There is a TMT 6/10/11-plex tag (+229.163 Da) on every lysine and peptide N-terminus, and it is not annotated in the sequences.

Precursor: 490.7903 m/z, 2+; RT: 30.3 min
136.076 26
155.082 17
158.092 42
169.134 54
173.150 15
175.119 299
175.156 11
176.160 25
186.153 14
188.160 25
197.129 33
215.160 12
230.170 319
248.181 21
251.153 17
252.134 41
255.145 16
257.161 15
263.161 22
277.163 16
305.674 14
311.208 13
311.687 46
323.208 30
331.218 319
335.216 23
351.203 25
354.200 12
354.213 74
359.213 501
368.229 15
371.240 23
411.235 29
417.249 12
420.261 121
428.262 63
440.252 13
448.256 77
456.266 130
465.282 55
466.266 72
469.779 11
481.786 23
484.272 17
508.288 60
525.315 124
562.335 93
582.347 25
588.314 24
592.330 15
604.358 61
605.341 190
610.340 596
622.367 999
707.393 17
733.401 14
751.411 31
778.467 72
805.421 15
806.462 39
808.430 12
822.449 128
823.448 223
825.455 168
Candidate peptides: {"EPPGPVR": "99%"}
PTMs: only the fixed ones
Elemental formula: C41[13C]4H74N11[15N]O12
Mass error: +0.7 ppm
Backbone bonds with an ion: 6 of 6
Neutral mass: 979.566 Da
Annotation: {"155.082": "int PG", "158.092": "y1-NH3+", "169.134": "int PV-CO", "175.119": "y1+", "197.129": "int PV", "230.170": "tag ion", "252.134": "int PPG", "257.161": "y2-NH3+", "263.161": "y5++", "311.687": "y6++", "331.218": "a1+", "351.203": "int PGPV", "354.213": "y3-NH3+", "359.213": "b1+", "371.240": "y3+", "411.235": "y4-NH3+", "428.262": "y4+", "448.256": "int PPGPV", "456.266": "b2+", "481.786": "prec-H2O++", "508.288": "y5-NH3+", "525.315": "y5+", "582.347": "a4+", "592.330": "b4-H2O+", "605.341": "y6-NH3+", "610.340": "b4+", "622.367": "y6+", "707.393": "b5+", "778.467": "a6+", "806.462": "b6+"}

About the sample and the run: This one is from Drosophila melanogaster. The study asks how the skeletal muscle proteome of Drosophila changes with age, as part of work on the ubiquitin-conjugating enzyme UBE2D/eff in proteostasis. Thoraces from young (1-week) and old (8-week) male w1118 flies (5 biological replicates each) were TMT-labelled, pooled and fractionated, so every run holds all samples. The digestion used trypsin. Instrument and fragmentation method: Orbitrap Fusion, HCD.